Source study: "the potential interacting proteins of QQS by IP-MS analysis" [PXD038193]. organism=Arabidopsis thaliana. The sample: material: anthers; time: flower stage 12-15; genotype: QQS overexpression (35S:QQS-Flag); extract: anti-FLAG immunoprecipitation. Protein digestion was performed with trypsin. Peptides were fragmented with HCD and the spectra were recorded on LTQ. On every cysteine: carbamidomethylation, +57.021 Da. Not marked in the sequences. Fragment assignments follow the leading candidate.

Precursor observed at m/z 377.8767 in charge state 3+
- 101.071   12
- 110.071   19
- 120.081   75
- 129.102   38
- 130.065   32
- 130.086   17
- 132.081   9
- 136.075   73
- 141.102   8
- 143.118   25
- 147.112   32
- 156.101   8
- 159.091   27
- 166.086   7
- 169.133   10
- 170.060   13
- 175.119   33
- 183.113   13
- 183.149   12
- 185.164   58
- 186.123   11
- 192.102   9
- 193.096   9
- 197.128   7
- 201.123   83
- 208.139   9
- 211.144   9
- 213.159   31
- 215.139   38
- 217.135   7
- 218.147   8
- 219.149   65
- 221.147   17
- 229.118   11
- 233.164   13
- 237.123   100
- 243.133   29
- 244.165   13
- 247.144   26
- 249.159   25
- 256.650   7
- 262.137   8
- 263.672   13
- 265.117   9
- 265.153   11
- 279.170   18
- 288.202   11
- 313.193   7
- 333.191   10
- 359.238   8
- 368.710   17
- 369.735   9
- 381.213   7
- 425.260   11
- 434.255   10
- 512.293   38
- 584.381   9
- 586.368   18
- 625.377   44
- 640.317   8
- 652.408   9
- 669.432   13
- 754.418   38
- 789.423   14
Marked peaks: 175.119 = y1 +R, 288.202 = y2 +L, 425.260 = y3 +H, 512.293 = y4 +S, 256.650 = y4²⁺, 625.377 = y5 +I, 313.193 = y5²⁺, 754.418 = y6 +E, 434.255 = y7²⁺ +I, 265.117 = b2 +TY, 368.710 = y6-H2O²⁺, 237.123 = a2, 110.071 = imm. H, 136.075 = imm. Y
Suggested sequence: TYIEISHLR
ID confidence: 99%
PTMs: none; Molecular formula: C51H82N14O15; Monoisotopic mass: 1130.6084 Da; Matched intensity: 30%; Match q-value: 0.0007; Residues whose order the peaks leave open: T1-Y2